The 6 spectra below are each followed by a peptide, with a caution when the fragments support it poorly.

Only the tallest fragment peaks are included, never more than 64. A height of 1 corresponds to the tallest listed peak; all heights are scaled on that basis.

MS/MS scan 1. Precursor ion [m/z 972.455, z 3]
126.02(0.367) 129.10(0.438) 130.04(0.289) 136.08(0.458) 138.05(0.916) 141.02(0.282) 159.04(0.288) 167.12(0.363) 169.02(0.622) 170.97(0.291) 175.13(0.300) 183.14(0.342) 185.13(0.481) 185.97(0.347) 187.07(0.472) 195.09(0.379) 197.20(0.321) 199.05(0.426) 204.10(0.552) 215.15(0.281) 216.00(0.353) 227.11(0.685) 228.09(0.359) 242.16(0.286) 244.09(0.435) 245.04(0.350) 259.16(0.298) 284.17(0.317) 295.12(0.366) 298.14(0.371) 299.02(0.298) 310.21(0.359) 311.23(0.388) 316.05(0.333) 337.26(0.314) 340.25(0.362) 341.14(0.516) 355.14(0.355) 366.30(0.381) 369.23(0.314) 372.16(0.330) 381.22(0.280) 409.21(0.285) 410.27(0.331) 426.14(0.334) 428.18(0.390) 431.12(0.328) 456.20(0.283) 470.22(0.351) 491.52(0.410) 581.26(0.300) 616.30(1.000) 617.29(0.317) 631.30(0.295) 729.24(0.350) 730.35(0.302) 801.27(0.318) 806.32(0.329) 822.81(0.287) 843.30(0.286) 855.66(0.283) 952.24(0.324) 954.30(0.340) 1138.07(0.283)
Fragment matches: nothing assigned
Proposed sequence: no confident match

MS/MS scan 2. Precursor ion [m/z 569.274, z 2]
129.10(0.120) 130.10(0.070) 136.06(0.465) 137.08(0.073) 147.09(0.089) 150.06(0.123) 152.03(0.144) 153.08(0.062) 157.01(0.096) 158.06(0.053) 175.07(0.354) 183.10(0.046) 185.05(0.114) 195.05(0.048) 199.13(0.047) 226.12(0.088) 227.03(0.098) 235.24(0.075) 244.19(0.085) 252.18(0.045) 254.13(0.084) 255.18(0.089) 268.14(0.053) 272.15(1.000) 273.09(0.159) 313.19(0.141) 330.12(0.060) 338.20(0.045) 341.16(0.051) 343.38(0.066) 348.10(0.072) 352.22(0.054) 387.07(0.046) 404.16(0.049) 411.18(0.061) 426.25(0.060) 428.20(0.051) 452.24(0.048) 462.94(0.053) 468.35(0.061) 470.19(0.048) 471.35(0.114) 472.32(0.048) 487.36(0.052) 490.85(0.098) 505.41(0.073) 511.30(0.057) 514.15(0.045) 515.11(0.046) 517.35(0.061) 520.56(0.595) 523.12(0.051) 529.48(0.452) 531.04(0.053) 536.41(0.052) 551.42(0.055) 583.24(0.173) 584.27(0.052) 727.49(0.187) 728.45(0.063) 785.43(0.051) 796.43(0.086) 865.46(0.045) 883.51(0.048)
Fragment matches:
157.01 → y1-H2O+
175.07 → y1+
226.12 → b2-H2O+
227.03 → b2-NH3+
244.19 → b2+
272.15 → y2-H2O+
313.19 → b3-H3PO4+
404.16 → y3+
411.18 → b3+
517.35 → y4+
520.56 → parent-H3PO4++
727.49 → y6+
728.45 → y6+ 13C
796.43 → y7-H3PO4+
865.46 → b8-H3PO4+
Proposed sequence: SRS[Phospho]PLLNDR, 90%

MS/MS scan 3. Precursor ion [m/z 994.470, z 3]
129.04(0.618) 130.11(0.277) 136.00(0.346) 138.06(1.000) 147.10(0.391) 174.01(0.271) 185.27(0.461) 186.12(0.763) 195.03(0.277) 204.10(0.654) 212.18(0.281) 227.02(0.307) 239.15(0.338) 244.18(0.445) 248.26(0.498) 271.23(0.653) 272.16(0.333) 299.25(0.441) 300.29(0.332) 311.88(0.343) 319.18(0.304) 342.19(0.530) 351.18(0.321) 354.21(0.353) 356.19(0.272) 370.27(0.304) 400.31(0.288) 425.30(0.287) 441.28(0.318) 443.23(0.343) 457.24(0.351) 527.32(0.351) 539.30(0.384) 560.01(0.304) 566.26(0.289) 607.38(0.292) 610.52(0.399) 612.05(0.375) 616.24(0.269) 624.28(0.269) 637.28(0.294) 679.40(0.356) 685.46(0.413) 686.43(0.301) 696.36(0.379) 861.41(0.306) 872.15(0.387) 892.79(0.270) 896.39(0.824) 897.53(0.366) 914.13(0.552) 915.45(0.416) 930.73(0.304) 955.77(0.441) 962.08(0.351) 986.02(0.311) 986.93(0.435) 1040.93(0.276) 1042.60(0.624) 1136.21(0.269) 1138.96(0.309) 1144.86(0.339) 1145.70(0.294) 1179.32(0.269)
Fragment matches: nothing assigned
Proposed sequence: no peptide assigned

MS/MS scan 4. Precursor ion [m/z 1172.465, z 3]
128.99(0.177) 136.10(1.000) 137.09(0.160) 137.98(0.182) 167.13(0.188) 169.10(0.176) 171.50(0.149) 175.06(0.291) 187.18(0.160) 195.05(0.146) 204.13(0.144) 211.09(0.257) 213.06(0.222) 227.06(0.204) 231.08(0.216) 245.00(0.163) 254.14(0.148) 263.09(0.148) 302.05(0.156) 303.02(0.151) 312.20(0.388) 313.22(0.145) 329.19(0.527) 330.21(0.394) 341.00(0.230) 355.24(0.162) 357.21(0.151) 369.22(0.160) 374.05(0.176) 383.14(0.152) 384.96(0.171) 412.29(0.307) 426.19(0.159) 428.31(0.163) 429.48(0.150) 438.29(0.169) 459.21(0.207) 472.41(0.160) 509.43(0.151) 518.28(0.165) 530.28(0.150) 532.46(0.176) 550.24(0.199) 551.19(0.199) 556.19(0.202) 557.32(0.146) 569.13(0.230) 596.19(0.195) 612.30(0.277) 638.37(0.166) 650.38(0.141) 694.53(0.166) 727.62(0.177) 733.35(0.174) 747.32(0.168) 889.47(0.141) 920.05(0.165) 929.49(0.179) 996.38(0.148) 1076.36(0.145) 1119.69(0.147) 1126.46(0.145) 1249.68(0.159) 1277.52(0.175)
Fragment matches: nothing assigned
Proposed sequence: not identified

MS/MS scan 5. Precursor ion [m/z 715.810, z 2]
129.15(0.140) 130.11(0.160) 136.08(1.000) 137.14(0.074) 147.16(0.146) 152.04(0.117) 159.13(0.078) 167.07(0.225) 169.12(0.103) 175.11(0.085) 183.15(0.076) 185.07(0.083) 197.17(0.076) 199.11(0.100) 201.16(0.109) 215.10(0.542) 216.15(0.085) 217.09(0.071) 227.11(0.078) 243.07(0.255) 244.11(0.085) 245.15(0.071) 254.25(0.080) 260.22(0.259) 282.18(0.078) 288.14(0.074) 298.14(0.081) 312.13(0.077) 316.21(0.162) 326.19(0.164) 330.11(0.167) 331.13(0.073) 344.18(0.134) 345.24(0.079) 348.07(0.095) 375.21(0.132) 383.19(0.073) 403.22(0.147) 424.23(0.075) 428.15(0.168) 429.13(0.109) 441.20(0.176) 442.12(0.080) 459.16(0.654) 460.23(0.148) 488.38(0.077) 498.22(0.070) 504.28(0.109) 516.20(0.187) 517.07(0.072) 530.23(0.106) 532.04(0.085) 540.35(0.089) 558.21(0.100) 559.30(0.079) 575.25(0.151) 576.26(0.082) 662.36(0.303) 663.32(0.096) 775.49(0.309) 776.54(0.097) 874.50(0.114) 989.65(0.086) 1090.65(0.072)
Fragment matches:
129.15 → y1-H2O+
130.11 → y1-NH3+
147.16 → y1+
243.07 → b2-H3PO4+
260.22 → y2+
344.18 → b3-H3PO4+
375.21 → y3+
424.23 → b3-H2O+
442.12 → b3+
459.16 → b4-H3PO4+
460.23 → b4-H3PO4+ 13C
504.28 → y4+
558.21 → b5-H3PO4+
575.25 → y5+
662.36 → y6+
663.32 → y6+ 13C
775.49 → y7+
776.54 → y7+ 13C
874.50 → y8+
989.65 → y9+
1090.65 → y10+
Proposed sequence: [Acetyl]-S[Phospho]MTDVLSAEDIK, 90%; [Acetyl]-SMT[Phospho]DVLSAEDIK, 10%
The doubt is over which residue is modified.

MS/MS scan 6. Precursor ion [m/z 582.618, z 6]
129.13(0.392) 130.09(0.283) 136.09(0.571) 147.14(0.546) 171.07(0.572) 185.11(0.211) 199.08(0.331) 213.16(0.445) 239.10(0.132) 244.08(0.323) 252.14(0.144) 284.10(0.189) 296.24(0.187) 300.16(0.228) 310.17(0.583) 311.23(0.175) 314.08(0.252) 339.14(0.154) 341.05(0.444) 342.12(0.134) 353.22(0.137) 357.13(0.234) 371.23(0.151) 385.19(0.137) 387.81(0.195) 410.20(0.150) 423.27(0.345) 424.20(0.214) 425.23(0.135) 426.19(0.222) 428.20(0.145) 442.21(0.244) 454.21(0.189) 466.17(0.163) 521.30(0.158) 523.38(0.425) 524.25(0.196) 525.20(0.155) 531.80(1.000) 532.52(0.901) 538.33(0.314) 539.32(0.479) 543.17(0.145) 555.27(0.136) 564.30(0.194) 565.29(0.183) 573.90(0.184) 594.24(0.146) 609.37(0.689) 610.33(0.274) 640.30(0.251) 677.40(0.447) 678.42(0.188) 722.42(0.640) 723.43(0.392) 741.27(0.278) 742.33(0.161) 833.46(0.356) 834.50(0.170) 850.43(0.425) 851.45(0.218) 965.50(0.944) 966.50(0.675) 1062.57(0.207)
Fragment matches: nothing assigned
Proposed sequence: unknown

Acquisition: Species: Mus musculus. Spectra were acquired on Orbitrap Fusion Lumos. Fragments were measured at unit resolution, so match them within 0.5 m/z.